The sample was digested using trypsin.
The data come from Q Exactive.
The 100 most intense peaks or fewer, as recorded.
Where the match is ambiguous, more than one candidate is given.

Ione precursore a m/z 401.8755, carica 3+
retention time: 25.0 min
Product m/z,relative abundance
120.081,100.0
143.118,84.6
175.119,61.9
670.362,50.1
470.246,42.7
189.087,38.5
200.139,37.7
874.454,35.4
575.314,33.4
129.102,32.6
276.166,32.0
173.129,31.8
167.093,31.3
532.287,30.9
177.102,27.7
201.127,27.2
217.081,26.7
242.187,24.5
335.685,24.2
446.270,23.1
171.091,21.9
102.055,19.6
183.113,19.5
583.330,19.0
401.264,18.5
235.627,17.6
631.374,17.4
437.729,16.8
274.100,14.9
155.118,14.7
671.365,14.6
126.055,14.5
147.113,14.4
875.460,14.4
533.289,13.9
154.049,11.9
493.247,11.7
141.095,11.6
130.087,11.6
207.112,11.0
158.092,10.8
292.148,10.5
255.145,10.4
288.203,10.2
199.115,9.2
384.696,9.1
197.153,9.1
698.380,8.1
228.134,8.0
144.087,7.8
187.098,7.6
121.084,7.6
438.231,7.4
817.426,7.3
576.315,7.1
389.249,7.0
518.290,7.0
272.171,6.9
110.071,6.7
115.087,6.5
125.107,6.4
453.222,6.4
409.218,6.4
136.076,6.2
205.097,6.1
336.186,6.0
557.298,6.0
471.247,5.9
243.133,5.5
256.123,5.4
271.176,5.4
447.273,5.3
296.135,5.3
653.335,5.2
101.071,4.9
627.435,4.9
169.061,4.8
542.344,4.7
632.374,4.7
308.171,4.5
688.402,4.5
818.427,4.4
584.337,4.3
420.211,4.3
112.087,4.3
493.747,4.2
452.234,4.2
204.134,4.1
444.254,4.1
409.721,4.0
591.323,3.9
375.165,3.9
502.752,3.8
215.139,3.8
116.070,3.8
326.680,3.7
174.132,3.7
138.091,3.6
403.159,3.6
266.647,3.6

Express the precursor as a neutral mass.
Subtract 1.00728 from the m/z and multiply the result by 3: 1202.605 Da.

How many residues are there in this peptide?
10 residues long.

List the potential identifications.
LSEGFSIH(cam)TR - very likely

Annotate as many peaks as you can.
y1 at 175.119 | y2 at 276.166 | y3 at 470.246 | y3++ at 235.627 | y4 at 583.330 | y5 at 670.362 | y5++ at 335.685 | y6 at 817.426 | y6++ at 409.218 | y7 at 874.454 | y7++ at 437.729 | y1-NH3 at 158.092 | y3-H2O at 452.234 | y3-NH3 at 453.222 | y5-NH3 at 653.335 | y5-H2O++ at 326.680 | y8-H2O++ at 493.247 | b2-H2O at 183.113 | a2 at 173.129 | imm(E) at 102.055 | imm(H) at 110.071 | imm(R-NH3) at 112.087 | imm(F) at 120.081 | imm(F) 13C at 121.084 | a2 13C at 174.132 | y5++ 13C at 336.186 | y6++ 13C at 409.721 | y7++ 13C at 438.231 | y3 13C at 471.247 | y8-H2O++ 13C at 493.747 | y4 13C at 584.337 | y5 13C at 671.365 | y6 13C at 818.427 | y7 13C at 875.460

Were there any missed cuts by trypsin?
Zero.

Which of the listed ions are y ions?
y1, y2, y3, y4, y5, y6 and y7.